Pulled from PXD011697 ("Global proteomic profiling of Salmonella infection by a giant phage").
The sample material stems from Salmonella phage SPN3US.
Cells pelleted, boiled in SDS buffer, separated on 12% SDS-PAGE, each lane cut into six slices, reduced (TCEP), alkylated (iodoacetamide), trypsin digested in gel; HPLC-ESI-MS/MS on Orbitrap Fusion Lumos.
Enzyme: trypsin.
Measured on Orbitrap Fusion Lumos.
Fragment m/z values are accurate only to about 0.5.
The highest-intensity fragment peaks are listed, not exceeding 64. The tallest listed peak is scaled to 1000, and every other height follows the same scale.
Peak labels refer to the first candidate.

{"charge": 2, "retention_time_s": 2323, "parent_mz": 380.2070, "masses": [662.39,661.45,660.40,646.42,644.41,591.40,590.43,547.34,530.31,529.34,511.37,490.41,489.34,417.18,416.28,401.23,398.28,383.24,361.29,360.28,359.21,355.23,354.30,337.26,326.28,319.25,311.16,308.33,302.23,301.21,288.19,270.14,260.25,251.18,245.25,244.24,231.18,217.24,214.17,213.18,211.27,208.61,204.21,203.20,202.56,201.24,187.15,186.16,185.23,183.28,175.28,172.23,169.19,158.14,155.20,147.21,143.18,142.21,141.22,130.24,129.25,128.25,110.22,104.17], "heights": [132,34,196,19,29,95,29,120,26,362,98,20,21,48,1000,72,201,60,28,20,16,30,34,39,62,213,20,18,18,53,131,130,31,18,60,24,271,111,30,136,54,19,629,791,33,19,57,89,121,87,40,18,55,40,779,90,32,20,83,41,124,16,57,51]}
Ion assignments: 104.17 [imm. M] | 129.25 [y1-H2O] | 147.21 [y1] | 203.20 [a2] | 204.21 [y2] | 213.18 [b2-H2O] | 231.18 [b2] | 301.21 [y3-H2O] | 319.25 [y3] | 326.28 [b3-H2O] | 398.28 [y4-H2O] | 416.28 [y4] | 417.18 [y4 13C] | 511.37 [y5-H2O] | 529.34 [y5] | 530.31 [y5 13C] | 660.40 [y6] | 661.45 [y6 13C]
Proposed peptide: VMLPDGK (prob. 99%)
Chemical formula: C33H58N8O10S
Calculated mass: 758.3997 Da
Precursor error: -0.3 ppm
Backbone bonds with an ion: 6 of 6
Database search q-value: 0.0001
Source protein: Uncharacterized protein (SPN3US_0039, G5DED2)
Residues: 265-271
Organism: Salmonella phage
Measured neutral mass: 758.399 Da
Stretches of unproven order: none